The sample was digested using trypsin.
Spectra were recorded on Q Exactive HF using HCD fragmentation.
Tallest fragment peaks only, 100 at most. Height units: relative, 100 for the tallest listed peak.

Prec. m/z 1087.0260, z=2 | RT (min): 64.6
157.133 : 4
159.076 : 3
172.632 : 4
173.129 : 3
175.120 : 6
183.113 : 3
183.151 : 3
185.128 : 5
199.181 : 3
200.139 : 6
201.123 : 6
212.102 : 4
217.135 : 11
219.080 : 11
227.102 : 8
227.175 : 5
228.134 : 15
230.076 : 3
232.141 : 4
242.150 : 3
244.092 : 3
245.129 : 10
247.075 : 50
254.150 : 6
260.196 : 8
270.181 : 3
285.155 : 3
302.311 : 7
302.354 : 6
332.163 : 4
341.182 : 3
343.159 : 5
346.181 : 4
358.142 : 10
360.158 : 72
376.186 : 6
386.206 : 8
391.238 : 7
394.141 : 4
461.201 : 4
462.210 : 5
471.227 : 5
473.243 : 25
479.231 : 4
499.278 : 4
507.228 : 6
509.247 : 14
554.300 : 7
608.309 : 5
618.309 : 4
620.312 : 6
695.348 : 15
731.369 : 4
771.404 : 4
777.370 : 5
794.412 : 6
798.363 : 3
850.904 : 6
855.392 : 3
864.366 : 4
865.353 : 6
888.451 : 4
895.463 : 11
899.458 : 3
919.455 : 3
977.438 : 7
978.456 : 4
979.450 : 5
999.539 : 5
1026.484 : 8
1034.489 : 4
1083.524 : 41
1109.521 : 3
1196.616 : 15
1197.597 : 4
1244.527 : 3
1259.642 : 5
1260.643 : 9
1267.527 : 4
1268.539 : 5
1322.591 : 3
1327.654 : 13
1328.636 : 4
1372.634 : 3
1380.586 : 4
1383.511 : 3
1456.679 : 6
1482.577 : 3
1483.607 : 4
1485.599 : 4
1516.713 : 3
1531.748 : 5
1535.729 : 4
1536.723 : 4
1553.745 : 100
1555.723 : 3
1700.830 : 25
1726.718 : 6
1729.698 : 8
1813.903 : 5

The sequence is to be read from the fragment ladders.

Since the precursor at m/z 1087.0260 has charge 2+, its neutral mass is 2172.037 Da.

The y ions, taken from the C-terminus, build up from water plus a proton (19.018):
y1 175.120: +156.102 = R
y2 232.141: +57.021 = G
y3 346.181: +114.040 = N
y4 509.247: +163.066 = Y
y5 608.309: +99.062 = V
y6 695.348: +87.039 = S
y7 794.412: +99.064 = V
y8 895.463: +101.051 = T
y9 1026.484: +131.021 = M
y10 1083.524: +57.040 = G
y11 1196.616: +113.092 = L/I
y12 1327.654: +131.038 = M
y13 1456.679: +129.025 = E
y14 1553.745: +97.066 = P
y15 1700.830: +147.085 = F
y16 1813.903: +113.073 = L/I
What remains between the final y ion and the whole peptide (MH+)? 359.14 = an unresolved gap

The b series is read from the N-terminus and starts from a proton (1.007):
b2 247.075: +246.068 = a gap (could be D + M, in either order)
b3 360.158: +113.083 = L/I
b4 473.243: +113.085 = L/I
b5 620.312: +147.069 = F
b(n) 977.438: +357.126 = an unresolved gap

Reading, N- to C-terminus: [246.068]LLFPEMLGMTVSVYNGR (unresolved stretches are given as masses). L = Leu or Ile.

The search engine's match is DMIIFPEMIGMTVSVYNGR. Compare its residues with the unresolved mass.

The gap of 246.068 is DM, calculated 246.067.
Whole peptide: calculated 2172.042 Da, measured 2172.037.

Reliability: 99%
Peak annotations:
175.120	y1
232.141	y2
346.181	y3
509.247	y4
608.309	y5
695.348	y6
794.412	y7
895.463	y8
1026.484	y9
1083.524	y10
1196.616	y11
1327.654	y12
1456.679	y13
1553.745	y14
777.370	y14 2+
1700.830	y15
850.904	y15 2+
1813.903	y16
247.075	b2
360.158	b3
473.243	b4
620.312	b5
977.438	b8
1535.729	y14-H2O
1536.723	y14-NH3
219.080	a2
332.163	a3
173.129	int TV-CO
183.113	int TV-H2O
199.181	int II-CO
201.123	int TV
217.135	int FP-CO
227.102	int PE
227.175	int II
245.129	int FP
358.142	int PEM
471.227	int PEMI